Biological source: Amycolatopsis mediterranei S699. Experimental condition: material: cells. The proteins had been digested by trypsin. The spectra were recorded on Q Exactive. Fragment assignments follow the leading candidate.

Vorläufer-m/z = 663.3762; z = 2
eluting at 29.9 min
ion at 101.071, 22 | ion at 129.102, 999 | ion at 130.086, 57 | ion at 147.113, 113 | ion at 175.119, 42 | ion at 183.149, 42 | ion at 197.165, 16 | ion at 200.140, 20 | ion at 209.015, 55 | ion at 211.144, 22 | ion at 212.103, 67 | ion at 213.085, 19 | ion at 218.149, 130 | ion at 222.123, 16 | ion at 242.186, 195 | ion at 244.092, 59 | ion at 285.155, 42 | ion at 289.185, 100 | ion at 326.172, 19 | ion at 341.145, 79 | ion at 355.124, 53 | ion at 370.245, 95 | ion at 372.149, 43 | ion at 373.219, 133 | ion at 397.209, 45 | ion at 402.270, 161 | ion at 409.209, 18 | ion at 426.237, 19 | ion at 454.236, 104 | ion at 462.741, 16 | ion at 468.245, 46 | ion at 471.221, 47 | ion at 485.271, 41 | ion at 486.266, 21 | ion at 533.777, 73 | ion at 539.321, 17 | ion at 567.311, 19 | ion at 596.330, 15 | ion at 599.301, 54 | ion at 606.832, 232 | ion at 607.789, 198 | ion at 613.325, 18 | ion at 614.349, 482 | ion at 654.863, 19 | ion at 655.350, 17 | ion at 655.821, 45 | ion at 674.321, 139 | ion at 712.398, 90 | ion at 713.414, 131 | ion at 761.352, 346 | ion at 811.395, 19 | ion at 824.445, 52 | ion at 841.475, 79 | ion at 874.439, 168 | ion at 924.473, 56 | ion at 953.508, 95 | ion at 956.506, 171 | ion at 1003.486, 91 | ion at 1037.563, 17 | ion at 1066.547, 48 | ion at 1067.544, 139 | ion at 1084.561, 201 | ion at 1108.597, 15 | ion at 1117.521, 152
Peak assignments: 101.071 = imm Q, 129.102 = y1-H2O, 130.086 = y1-NH3, 147.113 = y1, 200.140 = y2-H2O, 213.085 = int PD, 218.149 = y2, 242.186 = b2, 244.092 = int QD, 289.185 = y3, 326.172 = int PDI, 370.245 = b3, 372.149 = int QDQ, 397.209 = int PDIA, 402.270 = y4, 462.741 = b8^2, 468.245 = b4-NH3, 471.221 = int QDQV, 485.271 = b4, 533.777 = y10-H2O^2, 606.832 = y11^2, 613.325 = b5, 614.349 = y6, 654.863 = p-NH3^2, 712.398 = b6, 713.414 = y7, 824.445 = y8-NH3, 841.475 = y8, 924.473 = b8, 956.506 = y9, 1037.563 = b9, 1066.547 = y10-H2O, 1067.544 = y10-NH3, 1084.561 = y10, 1108.597 = b10
Candidate: IKQDQVPDIAAK (almost certain)
Modified residues: none
Chemical formula: C58H100N16O19
Calculated monoisotopic mass: 1324.7351 Da
Error: +2.1 ppm
Intensity explained: 66%
Bond coverage: 10 of 11
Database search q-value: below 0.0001
Protein's organism: Amycolatopsis mediterranei
Residues the ladder does not order: P7-D8
Likely interfering peptide: LPNELSGGEQQR [z=2] - 175.119 = y1, 211.144 = b2, 567.311 = b5, 674.321 = y6, 761.352 = y7, 874.439 = y8, 1117.521 = y10